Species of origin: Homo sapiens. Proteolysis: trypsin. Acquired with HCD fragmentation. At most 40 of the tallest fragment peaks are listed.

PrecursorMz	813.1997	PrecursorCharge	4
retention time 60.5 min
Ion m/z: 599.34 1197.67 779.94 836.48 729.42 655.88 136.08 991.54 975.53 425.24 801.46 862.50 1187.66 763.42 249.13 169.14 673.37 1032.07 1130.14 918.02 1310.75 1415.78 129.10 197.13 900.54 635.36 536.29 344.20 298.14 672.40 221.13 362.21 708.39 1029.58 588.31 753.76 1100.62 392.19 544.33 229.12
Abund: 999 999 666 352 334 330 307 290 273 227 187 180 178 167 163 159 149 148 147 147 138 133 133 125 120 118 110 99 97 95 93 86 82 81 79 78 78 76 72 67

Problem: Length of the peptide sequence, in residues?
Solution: 27 residues long.

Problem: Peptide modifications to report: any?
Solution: None.

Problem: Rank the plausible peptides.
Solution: VKMYIQVEPVLDYLTFLPAEVKEQIQR, 98%

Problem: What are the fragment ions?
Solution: 136.08 immonium Y, 169.14 int(PV-CO), 197.13 int(PV), 221.13 int(TF-CO), 229.12 int(VE), 249.13 int(TF), 298.14 int(PAE), 344.20 int(LTF-H2O), 362.21 int(LTF), 392.19 int(LDY), 425.24 int(VEPV), 536.29 b9-NH3²⁺, 544.33 y4, 588.31 int(PVLDY), 599.34 y10²⁺, 635.36 b5, 655.88 y11²⁺, 673.37 y5, 708.39 b12²⁺, 729.42 y12²⁺, 753.76 y19³⁺, 763.42 b6, 779.94 y13²⁺, 801.46 y6, 836.48 y14²⁺, 862.50 b7, 900.54 y7, 918.02 y15²⁺, 975.53 y16²⁺, 991.54 b8, 1029.58 y8, 1032.07 y17²⁺, 1100.62 y9, 1130.14 y19²⁺, 1187.66 b10, 1197.67 y10, 1310.75 y11, 1415.78 b12

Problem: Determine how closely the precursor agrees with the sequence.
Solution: The mass error is +5.5 ppm, as the calculated m/z is 813.1953.